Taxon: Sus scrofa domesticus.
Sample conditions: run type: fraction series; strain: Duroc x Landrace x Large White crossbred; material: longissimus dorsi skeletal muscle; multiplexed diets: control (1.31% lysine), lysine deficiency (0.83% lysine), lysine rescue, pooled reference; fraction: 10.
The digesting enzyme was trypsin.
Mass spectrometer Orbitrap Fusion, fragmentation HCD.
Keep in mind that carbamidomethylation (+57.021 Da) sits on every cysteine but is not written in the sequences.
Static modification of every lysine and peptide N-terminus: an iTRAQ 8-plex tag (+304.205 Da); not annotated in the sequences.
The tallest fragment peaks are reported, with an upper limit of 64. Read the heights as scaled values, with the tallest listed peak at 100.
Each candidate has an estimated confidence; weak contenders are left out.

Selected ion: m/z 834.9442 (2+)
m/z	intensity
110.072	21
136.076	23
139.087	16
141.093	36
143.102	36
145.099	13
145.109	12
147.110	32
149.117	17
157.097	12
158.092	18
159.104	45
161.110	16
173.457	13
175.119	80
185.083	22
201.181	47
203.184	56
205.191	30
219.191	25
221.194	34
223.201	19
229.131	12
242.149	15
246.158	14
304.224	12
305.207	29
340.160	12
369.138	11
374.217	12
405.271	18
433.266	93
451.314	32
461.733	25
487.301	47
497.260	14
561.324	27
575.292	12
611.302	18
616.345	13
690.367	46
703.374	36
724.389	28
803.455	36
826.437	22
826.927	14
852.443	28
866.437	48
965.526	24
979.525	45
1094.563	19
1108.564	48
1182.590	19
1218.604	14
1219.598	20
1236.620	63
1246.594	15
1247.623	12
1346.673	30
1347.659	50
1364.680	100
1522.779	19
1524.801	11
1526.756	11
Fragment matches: 136.076 Y immonium; 158.092 y1-17; 175.119 y1; 229.131 y2-17; 242.149 internal-LQ; 246.158 y2; 374.217 y3; 405.271 a1; 433.266 b1; 487.301 y4; 561.324 b2; 616.345 y5; 690.367 b3; 703.374 y6; 803.455 b4; 826.437 precursor-17^2+; 866.437 y7; 979.525 y8; 1108.564 y9; 1182.590 b7; 1218.604 y10-18; 1219.598 y10-17; 1236.620 y10
Candidate: QQELYSELQAR
Posterior probability: 99%
Mods: only the fixed ones | Precursor error: -2.8 ppm | Matched intensity: 43% | Bonds covered: 10 of 10 | Stretches of unproven order: none